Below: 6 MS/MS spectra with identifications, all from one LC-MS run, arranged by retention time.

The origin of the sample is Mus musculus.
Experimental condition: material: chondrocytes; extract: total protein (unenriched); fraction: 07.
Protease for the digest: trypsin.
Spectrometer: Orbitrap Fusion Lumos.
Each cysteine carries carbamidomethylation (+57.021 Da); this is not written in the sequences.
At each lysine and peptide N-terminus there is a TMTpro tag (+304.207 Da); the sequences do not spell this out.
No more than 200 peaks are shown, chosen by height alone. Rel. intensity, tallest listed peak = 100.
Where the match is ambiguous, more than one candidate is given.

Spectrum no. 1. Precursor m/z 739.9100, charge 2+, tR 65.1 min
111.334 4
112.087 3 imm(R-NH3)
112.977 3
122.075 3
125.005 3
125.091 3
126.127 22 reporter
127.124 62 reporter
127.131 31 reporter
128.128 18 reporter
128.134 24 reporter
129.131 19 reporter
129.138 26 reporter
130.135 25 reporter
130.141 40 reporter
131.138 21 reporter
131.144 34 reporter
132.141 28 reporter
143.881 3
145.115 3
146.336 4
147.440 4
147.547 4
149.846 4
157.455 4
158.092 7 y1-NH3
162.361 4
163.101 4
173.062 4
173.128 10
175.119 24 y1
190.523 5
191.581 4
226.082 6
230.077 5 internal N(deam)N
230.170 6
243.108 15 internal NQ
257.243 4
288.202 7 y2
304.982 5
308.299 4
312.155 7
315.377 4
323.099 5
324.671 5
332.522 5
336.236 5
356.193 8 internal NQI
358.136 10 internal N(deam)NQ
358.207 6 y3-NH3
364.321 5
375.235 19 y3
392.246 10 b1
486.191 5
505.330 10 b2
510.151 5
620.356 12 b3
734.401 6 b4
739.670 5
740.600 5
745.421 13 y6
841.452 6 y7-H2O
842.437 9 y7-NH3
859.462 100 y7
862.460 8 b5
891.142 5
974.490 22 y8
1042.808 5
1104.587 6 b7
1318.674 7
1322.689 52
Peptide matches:
1. SLN(deam)NQIESIR [0.99]
Backbone bonds with an ion: 8 of 9

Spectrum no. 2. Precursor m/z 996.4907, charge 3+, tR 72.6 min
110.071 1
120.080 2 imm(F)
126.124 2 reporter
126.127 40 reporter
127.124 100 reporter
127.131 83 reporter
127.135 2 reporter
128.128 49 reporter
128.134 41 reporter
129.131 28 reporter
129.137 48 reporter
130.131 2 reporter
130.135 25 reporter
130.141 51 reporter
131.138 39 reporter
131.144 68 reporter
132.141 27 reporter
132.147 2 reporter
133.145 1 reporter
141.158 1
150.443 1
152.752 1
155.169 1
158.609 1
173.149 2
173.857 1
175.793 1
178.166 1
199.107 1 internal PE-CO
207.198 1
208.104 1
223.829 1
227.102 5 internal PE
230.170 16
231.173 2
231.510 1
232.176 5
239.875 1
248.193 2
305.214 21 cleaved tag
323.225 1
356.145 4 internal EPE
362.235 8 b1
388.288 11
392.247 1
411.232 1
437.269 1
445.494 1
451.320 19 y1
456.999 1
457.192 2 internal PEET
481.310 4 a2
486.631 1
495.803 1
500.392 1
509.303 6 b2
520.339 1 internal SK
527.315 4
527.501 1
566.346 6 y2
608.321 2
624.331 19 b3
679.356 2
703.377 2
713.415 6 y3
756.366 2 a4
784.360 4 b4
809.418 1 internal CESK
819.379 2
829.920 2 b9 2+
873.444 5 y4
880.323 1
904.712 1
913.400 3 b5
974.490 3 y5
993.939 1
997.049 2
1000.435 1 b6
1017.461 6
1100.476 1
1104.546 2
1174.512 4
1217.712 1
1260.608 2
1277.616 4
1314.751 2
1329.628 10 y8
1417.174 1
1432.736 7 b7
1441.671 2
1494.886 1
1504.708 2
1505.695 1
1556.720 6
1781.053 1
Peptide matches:
1. GFN(deam)CESKPEPEETCFDK [0.99]
Backbone bonds with an ion: 13 of 16

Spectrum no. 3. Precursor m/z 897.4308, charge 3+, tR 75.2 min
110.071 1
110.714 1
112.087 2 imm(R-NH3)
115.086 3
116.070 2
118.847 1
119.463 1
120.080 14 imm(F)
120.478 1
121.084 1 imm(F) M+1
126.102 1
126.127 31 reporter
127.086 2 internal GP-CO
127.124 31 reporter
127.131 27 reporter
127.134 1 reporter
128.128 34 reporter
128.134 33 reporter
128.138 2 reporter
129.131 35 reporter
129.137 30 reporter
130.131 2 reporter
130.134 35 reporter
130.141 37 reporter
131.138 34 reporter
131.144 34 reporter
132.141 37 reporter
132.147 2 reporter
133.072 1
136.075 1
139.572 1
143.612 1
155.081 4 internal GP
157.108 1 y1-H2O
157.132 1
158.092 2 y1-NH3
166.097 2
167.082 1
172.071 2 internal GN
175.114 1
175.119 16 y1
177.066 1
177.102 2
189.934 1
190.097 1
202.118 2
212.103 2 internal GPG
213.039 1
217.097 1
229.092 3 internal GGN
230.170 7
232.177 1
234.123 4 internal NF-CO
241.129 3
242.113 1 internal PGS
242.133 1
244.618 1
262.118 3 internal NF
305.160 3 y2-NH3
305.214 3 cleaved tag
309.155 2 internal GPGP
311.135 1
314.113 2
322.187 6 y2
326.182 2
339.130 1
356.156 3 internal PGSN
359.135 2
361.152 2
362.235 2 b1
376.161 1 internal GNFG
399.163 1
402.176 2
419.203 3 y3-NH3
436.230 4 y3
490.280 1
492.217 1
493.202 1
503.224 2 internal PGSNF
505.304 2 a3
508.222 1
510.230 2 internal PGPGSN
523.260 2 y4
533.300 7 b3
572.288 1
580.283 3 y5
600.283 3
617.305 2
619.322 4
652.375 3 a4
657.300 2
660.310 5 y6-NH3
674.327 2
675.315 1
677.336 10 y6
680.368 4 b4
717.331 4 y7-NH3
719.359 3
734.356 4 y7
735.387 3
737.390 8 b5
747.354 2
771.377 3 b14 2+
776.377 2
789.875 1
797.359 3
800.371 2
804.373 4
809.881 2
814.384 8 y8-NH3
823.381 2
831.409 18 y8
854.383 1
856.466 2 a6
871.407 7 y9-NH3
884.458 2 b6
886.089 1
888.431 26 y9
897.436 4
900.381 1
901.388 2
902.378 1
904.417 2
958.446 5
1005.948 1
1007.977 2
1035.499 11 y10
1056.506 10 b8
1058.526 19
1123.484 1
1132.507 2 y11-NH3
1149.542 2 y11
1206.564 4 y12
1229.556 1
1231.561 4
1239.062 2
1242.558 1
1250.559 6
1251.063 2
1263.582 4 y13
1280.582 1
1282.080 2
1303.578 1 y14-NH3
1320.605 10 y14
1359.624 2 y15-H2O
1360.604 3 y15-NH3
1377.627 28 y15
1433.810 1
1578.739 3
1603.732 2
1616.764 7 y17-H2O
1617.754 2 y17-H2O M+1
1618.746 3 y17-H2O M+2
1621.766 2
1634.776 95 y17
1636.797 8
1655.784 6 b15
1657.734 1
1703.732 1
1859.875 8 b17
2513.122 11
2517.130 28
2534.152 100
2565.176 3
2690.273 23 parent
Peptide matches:
1. GGNFGFGDSR(me)GGGGNFGPGPGSNFR [0.90]
Backbone bonds with an ion: 21 of 24

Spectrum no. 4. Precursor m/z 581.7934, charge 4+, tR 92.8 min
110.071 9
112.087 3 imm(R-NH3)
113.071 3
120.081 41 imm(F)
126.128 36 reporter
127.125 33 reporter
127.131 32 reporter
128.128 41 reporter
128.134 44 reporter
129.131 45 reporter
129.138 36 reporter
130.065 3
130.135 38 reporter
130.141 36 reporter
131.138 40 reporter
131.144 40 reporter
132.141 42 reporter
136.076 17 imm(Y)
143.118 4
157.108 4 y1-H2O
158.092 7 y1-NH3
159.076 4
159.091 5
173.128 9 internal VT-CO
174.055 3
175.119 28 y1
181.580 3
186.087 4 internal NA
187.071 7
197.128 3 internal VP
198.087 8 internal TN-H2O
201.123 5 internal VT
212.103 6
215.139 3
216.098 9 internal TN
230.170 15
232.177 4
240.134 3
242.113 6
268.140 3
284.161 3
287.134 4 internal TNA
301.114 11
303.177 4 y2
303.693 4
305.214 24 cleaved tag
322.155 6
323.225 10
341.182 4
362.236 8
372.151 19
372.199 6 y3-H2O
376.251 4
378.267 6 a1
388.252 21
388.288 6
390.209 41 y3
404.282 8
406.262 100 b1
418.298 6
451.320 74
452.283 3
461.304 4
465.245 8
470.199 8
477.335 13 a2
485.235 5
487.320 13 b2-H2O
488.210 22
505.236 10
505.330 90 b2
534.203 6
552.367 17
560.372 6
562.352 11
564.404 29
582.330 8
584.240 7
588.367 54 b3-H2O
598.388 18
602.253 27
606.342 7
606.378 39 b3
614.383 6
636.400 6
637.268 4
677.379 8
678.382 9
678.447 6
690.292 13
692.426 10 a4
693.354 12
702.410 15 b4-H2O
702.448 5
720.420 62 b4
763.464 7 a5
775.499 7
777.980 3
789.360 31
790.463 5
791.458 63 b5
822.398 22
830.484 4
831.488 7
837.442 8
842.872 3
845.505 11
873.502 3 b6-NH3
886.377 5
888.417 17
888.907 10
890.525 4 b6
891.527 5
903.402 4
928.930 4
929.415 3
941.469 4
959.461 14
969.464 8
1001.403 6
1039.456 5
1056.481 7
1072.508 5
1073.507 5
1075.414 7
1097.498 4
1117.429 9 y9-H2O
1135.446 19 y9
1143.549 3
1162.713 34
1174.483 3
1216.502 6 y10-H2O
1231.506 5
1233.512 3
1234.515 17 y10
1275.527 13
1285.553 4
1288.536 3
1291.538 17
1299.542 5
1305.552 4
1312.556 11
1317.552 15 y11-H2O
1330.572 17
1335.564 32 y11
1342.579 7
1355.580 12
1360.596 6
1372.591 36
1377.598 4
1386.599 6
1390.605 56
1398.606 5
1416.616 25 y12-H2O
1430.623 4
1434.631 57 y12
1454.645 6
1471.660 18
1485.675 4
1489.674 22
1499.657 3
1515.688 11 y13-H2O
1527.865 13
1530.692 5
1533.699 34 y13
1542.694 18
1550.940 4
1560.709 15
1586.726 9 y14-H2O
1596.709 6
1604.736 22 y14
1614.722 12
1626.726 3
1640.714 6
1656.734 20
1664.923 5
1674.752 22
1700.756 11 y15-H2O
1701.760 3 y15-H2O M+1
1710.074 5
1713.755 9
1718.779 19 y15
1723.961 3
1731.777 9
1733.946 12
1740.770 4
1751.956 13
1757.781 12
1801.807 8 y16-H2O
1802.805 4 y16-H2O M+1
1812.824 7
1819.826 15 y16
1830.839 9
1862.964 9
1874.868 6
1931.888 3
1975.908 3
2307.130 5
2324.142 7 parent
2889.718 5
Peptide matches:
1. TVTNAVVTVPAYFNDSQR, carrying a calcium ion in place of two protons (+37.947 Da) at an undetermined site [0.90]

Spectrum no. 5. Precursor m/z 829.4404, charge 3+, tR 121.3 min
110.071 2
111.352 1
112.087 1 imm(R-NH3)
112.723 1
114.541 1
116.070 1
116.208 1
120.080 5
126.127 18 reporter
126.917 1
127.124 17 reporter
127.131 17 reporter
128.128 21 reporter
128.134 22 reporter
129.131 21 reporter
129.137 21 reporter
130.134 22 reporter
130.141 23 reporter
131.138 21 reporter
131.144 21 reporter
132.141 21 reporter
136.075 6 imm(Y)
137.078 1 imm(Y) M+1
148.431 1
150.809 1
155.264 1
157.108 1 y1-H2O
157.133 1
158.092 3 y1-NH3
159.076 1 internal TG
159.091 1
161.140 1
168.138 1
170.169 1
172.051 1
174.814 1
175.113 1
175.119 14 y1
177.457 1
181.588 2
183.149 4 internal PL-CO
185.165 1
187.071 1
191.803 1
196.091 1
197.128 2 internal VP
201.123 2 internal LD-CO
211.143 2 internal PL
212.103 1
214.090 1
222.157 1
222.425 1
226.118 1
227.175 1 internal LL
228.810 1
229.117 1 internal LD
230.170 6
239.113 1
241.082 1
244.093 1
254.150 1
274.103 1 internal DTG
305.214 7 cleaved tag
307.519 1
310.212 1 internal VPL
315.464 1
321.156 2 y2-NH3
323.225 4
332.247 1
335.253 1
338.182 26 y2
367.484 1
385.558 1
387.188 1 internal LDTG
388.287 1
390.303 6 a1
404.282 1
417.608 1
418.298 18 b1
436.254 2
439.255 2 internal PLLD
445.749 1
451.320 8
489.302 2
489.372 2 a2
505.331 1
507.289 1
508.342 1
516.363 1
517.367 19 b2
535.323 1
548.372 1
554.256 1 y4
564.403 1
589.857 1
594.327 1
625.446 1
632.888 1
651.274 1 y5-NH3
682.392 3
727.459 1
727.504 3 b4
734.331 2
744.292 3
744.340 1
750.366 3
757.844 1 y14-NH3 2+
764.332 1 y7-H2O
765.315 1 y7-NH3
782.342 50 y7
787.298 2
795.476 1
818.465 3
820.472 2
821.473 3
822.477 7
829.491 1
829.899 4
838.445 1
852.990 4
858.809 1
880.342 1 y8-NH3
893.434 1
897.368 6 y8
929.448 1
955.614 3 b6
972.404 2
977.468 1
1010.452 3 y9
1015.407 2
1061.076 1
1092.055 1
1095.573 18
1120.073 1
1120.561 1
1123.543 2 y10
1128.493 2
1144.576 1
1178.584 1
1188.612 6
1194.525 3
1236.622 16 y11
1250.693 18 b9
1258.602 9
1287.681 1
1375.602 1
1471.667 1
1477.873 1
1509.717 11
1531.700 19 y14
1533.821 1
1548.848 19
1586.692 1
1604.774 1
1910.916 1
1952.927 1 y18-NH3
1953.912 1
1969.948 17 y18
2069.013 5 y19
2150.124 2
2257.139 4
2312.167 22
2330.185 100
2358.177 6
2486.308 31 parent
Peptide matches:
1. LVPLLDTGDIIIDGGNSEYR + a sodium ion in place of a proton (+21.982 Da) (site open) [0.90]

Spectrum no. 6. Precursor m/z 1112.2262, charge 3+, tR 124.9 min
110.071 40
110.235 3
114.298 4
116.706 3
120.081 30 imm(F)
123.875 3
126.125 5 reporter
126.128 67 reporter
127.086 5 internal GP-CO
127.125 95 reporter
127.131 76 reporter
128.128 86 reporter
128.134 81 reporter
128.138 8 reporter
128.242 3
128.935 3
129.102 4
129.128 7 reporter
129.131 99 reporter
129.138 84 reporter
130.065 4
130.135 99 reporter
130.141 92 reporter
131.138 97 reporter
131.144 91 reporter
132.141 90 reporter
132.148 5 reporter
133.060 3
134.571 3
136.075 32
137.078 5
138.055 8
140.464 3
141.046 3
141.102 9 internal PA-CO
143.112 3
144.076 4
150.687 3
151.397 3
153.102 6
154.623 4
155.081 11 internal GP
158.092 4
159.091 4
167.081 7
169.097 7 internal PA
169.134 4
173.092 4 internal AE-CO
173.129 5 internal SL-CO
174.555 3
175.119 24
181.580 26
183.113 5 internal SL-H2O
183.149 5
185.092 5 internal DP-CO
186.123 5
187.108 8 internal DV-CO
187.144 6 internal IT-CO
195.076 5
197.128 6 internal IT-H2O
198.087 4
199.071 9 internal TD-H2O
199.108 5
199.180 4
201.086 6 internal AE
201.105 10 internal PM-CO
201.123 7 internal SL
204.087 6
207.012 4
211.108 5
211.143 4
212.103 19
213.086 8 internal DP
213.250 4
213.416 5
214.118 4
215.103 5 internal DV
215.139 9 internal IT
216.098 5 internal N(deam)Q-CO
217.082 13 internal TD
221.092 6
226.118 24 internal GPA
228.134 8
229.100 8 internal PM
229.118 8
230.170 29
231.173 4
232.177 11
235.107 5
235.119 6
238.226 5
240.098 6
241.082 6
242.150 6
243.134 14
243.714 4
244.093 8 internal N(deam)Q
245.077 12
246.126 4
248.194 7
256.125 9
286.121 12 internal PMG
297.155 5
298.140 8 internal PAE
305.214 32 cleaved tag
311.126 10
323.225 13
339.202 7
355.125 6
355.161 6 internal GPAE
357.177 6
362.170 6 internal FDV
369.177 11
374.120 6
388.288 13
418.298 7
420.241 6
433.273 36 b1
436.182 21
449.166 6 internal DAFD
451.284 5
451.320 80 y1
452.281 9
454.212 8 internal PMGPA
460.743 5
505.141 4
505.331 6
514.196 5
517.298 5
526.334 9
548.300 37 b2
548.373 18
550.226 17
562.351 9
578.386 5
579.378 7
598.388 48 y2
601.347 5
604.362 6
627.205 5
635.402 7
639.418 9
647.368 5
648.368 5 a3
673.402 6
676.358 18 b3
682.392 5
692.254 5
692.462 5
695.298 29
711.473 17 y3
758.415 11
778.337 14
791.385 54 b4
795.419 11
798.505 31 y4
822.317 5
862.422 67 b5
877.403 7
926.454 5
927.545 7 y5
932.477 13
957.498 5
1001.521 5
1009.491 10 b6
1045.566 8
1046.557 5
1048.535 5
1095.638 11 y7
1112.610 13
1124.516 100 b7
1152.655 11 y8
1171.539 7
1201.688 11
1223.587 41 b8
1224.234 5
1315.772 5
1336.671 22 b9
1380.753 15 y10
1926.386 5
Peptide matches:
1. QN(deam)QDAFDVIITDSSDPMGPAESLFK [0.99]
Backbone bonds with an ion: 17 of 24